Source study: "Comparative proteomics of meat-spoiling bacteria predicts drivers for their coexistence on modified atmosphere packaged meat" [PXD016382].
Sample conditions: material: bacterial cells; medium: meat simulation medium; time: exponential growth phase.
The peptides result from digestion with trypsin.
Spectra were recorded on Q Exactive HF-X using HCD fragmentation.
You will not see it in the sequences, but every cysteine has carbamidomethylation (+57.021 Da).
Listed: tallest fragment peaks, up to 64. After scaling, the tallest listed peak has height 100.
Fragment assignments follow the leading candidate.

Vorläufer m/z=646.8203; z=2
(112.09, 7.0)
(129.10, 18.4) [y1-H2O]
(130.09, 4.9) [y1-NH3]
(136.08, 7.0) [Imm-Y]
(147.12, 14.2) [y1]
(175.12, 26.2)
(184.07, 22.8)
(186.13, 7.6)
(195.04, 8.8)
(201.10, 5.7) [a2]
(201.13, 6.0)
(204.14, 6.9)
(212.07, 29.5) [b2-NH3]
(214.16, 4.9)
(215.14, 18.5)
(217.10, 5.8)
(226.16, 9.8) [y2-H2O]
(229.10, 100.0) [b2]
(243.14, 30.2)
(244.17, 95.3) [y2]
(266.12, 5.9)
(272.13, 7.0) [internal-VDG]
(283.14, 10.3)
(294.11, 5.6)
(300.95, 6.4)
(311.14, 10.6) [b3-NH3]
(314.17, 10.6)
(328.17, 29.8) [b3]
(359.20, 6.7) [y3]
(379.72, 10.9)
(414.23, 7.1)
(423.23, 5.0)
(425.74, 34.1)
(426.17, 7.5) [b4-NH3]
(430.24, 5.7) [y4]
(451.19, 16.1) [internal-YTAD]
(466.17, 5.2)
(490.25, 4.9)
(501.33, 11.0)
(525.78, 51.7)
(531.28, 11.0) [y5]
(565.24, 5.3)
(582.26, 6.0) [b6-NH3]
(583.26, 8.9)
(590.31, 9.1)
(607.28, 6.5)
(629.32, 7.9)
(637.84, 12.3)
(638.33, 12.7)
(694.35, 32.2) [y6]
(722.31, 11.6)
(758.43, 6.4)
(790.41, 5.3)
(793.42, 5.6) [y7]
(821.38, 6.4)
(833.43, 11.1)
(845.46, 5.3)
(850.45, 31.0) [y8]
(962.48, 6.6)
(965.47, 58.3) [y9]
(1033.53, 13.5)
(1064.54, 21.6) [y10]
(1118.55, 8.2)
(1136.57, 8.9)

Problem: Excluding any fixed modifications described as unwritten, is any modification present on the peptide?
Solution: No modifications to list.

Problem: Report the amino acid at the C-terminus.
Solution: Lysine (K)

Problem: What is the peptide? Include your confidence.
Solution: NNVDGVYTADPK (very high, 99%)

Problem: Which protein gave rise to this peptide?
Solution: Uridylate kinase (pyrH, A0A1D2LKR8, Brochothrix thermosphacta), residues 163 to 174.

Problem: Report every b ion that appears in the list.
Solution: b2 and b3.

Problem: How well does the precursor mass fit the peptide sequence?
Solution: Compared with the calculated m/z (646.8095), the error amounts to +16.7 ppm.